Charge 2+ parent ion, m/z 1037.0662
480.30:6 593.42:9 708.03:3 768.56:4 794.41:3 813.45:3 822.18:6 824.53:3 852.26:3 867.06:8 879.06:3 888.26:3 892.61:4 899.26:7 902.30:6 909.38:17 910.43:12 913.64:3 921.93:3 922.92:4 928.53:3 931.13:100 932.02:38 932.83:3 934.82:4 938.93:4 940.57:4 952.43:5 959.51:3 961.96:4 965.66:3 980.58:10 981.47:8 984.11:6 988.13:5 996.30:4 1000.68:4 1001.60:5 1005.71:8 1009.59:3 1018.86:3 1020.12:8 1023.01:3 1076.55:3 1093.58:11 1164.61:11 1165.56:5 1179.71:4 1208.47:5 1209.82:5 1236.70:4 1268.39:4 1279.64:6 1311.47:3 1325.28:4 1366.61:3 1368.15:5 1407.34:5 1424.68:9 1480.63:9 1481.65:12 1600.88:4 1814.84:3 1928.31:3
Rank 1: VLPGILGGSADLASSNM[Oxidation]TLLK (confidence 0.50); or VLPGLLGGSADLASSNM[Oxidation]TLLK (confidence 0.50)
The I/L forms fit the peaks equally well.
Neutral mass: 2072.118 Da
Marked peaks (best match): b5+ = 480.30; b6+ = 593.42; b9+ = 794.41; y8+ = 909.38; y8+ 13C = 910.43; y19++ = 931.13; y9+ or b11+ = 980.58; y10+ or b12+ = 1093.58; b13+ = 1164.61; b13+ 13C = 1165.56; y11+ = 1208.47; y12+ = 1279.64; y13+ = 1366.61; a16+ = 1424.68; y15+ = 1480.63

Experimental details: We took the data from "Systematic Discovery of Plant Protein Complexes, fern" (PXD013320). Sample: Ceratopteris richardii. Sample conditions: run type: fraction series; material: frond extract; extract: native extract, size exclusion chromatography. Digested with trypsin. Instrument | Orbitrap Fusion. Fragment m/z values are accurate only to about 0.5.